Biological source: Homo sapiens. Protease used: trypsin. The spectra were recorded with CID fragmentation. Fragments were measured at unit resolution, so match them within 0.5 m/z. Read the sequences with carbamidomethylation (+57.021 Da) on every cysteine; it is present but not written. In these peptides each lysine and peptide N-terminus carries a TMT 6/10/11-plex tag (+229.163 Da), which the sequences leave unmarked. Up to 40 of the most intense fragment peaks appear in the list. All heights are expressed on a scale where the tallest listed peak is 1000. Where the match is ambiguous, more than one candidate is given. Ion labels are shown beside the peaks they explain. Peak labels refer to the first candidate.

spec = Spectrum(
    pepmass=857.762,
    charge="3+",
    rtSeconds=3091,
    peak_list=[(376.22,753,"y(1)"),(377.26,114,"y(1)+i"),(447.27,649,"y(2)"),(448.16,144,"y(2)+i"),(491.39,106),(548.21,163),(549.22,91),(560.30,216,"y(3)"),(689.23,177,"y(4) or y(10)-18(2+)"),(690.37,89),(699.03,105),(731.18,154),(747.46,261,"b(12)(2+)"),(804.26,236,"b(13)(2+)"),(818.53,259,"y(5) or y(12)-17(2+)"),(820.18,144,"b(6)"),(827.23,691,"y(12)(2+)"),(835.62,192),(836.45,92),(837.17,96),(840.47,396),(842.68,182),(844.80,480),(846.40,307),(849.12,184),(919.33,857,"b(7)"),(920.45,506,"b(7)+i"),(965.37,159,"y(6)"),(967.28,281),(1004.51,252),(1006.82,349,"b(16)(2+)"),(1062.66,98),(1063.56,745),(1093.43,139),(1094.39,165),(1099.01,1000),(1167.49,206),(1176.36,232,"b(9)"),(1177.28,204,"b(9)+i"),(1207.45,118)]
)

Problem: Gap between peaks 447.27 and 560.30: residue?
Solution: Difference 113.03, in line with leucine or isoleucine (L/I) (residue mass 113.08).

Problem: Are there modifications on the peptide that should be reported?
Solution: No, there is none to report.

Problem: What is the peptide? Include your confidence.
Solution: GTSDDDVPCPGYLFEEIAK [confident]

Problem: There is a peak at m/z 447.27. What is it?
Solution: The signal at m/z 447.27 corresponds to y(2), namely the last 2 residues (AK), charge 1+.

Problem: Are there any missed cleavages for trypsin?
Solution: It has none.